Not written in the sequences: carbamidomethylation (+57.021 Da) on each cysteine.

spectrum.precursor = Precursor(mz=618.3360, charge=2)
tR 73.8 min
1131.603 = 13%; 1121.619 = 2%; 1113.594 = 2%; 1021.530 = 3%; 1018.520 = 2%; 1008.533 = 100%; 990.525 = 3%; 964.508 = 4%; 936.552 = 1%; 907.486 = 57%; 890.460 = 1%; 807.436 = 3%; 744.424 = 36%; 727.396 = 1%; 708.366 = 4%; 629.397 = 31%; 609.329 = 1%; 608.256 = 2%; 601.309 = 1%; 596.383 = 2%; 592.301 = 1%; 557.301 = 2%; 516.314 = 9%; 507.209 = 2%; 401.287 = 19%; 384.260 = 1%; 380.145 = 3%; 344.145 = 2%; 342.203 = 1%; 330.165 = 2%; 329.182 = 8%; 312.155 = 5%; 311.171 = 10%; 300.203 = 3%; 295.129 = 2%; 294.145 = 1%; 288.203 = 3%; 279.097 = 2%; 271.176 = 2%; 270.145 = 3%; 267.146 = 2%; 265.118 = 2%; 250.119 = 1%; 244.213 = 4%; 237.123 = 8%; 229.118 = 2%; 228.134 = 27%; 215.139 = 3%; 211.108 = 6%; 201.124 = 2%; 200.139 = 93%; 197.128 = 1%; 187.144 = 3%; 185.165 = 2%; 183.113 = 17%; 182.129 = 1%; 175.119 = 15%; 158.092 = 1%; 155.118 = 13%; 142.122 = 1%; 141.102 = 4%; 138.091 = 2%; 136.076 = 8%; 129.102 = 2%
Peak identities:
mz,ion
136.076,immonium Y
158.092,y1-NH3
175.119,y1
187.144,internal LT-CO
197.128,internal LT-H2O
200.139,a2
201.124,internal DL-CO
211.108,b2-NH3
215.139,internal LT
228.134,b2
229.118,internal DL
237.123,internal TY-CO
265.118,internal TY
271.176,y2-NH3
279.097,internal YD
288.203,y2
311.171,b3-H2O
312.155,b3-NH3
329.182,b3
342.203,internal LDL
344.145,internal DLD
380.145,internal TYD
384.260,y3-NH3
401.287,y3
507.209,internal YDLD
516.314,y4
609.329,prec-H2O++
629.397,y5
727.396,y6-NH3
744.424,y6
890.460,y7-NH3
907.486,y7
990.525,y8-H2O
1008.533,y8
1121.619,y9
Likeliest peptide: NLTYDLDLLR, confident
Elemental formula: C55H90N14O18
Error: +1.4 ppm
Matched intensity: 82%
Backbone bonds with an ion: 9 of 9
Neutral mass: 1234.657 Da

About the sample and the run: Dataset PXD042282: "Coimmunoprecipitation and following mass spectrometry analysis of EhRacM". Organism of origin: Entamoeba histolytica HM-1:IMSS. Recorded for this sample: strain: HM-1:IMSS; material: trophozoites; genotype: empty vector (pEhEx-HA mock); treatment: DSP crosslinking; medium: BIS medium; extract: anti-HA co-immunoprecipitation eluate. Enzyme used for proteolysis: trypsin. Mass spectrometer: Orbitrap Fusion Lumos.